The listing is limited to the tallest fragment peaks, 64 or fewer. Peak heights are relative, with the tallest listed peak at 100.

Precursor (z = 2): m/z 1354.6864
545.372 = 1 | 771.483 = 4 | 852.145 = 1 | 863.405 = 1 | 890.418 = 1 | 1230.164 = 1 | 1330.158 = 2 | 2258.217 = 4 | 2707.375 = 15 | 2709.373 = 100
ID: YSSNPNNIQSVNSNSFAIPMILGIK [tentative]
Measured neutral mass: 2707.358 Da
Fragment assignments: y7 = 771.483, b8 = 890.418

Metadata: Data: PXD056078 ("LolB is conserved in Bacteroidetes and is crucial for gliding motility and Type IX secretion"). The sample was sourced from Flavobacterium johnsoniae. The sample was digested using trypsin. MS instrument: timsTOF Pro.